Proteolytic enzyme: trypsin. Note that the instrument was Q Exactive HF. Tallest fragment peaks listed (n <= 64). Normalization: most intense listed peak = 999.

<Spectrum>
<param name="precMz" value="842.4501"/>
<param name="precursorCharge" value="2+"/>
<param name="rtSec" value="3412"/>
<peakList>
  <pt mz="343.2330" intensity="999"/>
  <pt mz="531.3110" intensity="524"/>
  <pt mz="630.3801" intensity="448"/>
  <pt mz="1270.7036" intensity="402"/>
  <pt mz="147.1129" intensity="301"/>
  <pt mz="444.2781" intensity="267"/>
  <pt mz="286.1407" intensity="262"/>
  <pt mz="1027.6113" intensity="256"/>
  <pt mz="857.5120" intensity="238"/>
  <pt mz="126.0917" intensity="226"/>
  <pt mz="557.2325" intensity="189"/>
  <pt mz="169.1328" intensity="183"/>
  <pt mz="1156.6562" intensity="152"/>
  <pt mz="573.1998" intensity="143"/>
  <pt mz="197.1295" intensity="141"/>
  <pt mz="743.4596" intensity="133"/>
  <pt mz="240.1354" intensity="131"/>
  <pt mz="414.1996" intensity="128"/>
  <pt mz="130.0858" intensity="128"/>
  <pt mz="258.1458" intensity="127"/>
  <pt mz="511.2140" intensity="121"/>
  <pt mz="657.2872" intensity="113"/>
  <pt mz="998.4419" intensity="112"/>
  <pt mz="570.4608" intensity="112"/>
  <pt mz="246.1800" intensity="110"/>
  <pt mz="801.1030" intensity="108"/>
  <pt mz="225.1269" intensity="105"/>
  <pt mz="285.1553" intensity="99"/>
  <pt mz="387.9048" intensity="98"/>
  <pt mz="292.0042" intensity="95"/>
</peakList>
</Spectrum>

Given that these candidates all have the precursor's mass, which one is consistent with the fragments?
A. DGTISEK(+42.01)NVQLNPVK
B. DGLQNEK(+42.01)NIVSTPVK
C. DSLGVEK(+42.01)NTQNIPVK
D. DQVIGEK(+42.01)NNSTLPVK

Chosen: B (DGLQNEK(+42.01)NIVSTPVK).

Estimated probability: 99%
Fragment ions: 126.0917 immonium K(ac)-NH3, 130.0858 y1-NH3, 147.1129 y1, 169.1328 PV-CO internal, 197.1295 PV internal, 246.1800 y2, 258.1458 a3, 285.1553 K(+42.01)N internal, 286.1407 b3, 343.2330 y3, 414.1996 b4, 444.2781 y4, 511.2140 b5-NH3, 531.3110 y5, 630.3801 y6, 657.2872 b6, 743.4596 y7, 857.5120 y8, 1027.6113 y9, 1156.6562 y10, 1270.7036 y11